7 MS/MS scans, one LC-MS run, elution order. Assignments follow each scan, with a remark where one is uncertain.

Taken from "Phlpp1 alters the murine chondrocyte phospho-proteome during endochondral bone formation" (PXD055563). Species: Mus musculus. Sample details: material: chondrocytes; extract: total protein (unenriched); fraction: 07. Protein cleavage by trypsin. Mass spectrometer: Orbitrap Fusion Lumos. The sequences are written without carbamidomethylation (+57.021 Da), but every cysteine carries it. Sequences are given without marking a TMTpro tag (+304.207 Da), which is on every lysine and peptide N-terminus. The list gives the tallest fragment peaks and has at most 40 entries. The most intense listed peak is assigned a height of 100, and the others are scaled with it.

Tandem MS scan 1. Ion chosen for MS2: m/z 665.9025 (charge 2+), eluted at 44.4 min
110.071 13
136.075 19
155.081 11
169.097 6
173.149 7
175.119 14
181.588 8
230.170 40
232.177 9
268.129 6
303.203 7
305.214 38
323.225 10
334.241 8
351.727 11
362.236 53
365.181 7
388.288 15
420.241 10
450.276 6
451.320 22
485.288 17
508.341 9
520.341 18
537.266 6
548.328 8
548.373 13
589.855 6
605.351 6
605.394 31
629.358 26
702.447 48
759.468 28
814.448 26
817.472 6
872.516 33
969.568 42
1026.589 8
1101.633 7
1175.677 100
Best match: GPP(ox)GPPGK - 0.90
Elemental formula: C48[13C]14H101N11[15N]4O16; Monoisotopic mass: 1329.7902 Da; Explained intensity: 52%
Ion assignments:
* 155.081 = internal GP
* 268.129 = internal PP(ox)G
* 305.214 = tag ion
* 334.241 = a1
* 351.727 = y4^2+
* 362.236 = b1
* 365.181 = internal PP(ox)GP
* 451.320 = y1
* 485.288 = y7^2+
* 508.341 = y2
* 605.394 = y3
* 629.358 = b4
* 702.447 = y4
* 759.468 = y5
* 872.516 = y6
* 969.568 = y7

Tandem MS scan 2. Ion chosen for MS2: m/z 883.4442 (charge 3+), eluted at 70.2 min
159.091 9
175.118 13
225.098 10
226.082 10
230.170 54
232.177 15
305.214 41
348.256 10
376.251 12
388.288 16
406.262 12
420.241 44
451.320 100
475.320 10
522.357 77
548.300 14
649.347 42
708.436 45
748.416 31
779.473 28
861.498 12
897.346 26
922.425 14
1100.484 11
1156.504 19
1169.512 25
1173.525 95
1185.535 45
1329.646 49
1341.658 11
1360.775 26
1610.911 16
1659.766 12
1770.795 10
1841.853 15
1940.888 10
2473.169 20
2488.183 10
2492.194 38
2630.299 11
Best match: DQTVIQNTDGNNNEAWAK with a sodium ion in place of a proton (+21.982 Da); the site is not settled - 0.90
Protein's organism: Bos taurus
Ion assignments:
* 159.091 = imm W
* 305.214 = tag ion
* 420.241 = b1
* 451.320 = y1
* 522.357 = y2
* 548.300 = b2
* 649.347 = b3
* 708.436 = y3
* 748.416 = b4
* 779.473 = y4
* 861.498 = b5
* 1341.658 = b9
* 1659.766 = y12
* 1770.795 = y13-NH3
* 1940.888 = b15

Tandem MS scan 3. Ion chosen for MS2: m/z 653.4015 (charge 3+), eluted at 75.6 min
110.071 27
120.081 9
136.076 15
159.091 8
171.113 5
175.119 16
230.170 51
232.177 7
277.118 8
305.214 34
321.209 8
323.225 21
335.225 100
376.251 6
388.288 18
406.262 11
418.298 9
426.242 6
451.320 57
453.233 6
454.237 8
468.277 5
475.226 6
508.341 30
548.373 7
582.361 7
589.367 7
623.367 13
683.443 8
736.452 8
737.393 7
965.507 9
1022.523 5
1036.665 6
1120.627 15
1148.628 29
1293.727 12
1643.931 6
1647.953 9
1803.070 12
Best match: TKPTWLDGK - 0.99
Elemental formula: C72[13C]21H151N15[15N]6O23; Monoisotopic mass: 1957.1818 Da; Explained intensity: 29%; Protein's organism: Mus musculus; Termini: one end was not made by the enzyme
Ion assignments:
* 159.091 = imm W
* 305.214 = tag ion
* 406.262 = b1
* 451.320 = y1
* 508.341 = y2
* 623.367 = y3
* 736.452 = y4
* 1036.665 = b4
* 1120.627 = y7

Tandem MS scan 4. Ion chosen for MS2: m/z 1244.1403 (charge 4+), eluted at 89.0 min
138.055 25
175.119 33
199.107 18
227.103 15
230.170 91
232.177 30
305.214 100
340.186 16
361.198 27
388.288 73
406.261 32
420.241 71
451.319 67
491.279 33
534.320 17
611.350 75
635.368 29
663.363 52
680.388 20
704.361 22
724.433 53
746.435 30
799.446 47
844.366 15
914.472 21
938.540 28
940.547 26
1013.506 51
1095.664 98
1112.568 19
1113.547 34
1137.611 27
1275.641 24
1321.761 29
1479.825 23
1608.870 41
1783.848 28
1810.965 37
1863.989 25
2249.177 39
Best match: TQEKPEGTETTAPTTN(deam)GSLGDPSKEVEYVCELCK - 0.90
Elemental formula: C188[13C]28H350N44[15N]8O75S2; Monoisotopic mass: 4972.5316 Da; Explained intensity: 57%; Protein's organism: Mus musculus
Ion assignments:
* 199.107 = internal PT
* 227.103 = internal PE
* 305.214 = tag ion
* 406.261 = b1
* 451.319 = y1
* 534.320 = b2
* 611.350 = y2
* 635.368 = a3
* 663.363 = b3
* 724.433 = y3
* 746.435 = internal PSKE
* 1013.506 = y5
* 1095.664 = b4
* 1112.568 = y6
* 1275.641 = y7
* 1321.761 = b6
* 1479.825 = b8
* 1608.870 = b9
* 1810.965 = b11
* 1863.989 = b12-H2O
* 2249.177 = y13

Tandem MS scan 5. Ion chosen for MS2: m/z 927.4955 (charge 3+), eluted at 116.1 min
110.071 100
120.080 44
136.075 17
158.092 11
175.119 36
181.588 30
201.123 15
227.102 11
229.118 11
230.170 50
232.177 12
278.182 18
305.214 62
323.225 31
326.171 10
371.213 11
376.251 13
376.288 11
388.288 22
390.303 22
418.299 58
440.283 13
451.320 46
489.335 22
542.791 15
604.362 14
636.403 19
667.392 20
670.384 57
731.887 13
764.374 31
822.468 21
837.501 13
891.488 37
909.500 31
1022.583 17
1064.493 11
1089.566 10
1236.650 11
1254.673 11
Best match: LAFGESLMTHAMTFTAVSEK via the M+1 peak - 0.99
Elemental formula: C112[13C]14H201N25[15N]4O36S2; Monoisotopic mass: 2778.4582 Da; Explained intensity: 56%; Protein's organism: Mus musculus
Ion assignments:
* 110.071 = imm H
* 120.080 = imm F
* 201.123 = internal SL
* 305.214 = tag ion
* 390.303 = a1
* 418.299 = b1
* 451.320 = y1
* 489.335 = b2
* 636.403 = b3
* 667.392 = y3
* 731.887 = b11^2+
* 822.468 = b5
* 837.501 = y5
* 891.488 = b6-H2O
* 909.500 = b6
* 1022.583 = b7
* 1236.650 = b9-H2O
* 1254.673 = b9

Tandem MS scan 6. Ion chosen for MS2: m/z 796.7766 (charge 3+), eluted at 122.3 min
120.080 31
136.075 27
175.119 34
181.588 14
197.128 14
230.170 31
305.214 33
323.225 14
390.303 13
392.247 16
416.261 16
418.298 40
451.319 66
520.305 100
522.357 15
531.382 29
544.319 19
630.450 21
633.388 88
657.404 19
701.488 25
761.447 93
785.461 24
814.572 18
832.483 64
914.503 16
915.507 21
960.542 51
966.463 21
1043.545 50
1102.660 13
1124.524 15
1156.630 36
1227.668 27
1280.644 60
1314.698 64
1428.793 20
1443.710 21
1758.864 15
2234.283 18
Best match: LIVALMYPPYSYEAK, carrying a sodium ion in place of a proton (+21.982 Da) at an undetermined site - 0.90
Protein's organism: Mus musculus
Ion assignments:
* 136.075 = imm Y
* 305.214 = tag ion
* 390.303 = a1
* 418.298 = b1
* 451.319 = y1
* 522.357 = y2
* 531.382 = b2
* 630.450 = b3
* 701.488 = b4
* 814.572 = b5
* 1280.644 = y8
* 1443.710 = y9
* 1758.864 = y12

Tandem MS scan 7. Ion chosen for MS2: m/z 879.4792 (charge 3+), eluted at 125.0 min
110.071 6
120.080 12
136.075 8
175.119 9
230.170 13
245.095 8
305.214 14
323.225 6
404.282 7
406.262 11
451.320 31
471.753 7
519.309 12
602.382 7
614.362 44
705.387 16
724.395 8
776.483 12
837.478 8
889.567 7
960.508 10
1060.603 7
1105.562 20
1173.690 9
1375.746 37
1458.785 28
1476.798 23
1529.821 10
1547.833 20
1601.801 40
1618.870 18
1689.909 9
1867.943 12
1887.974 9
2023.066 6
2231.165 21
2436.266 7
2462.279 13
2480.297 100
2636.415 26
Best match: TPVLEQLPVLDASFADLGAPTR with a sodium ion in place of a proton (+21.982 Da) (unlocalised) - 0.40; or another sequence or form - 0.60
Ion assignments:
* 120.080 = imm F
* 175.119 = y1
* 305.214 = tag ion
* 406.262 = b1
* 602.382 = b3
* 614.362 = y6
* 1105.562 = y11
* 2023.066 = b16
* 2231.165 = y21
* 2636.415 = p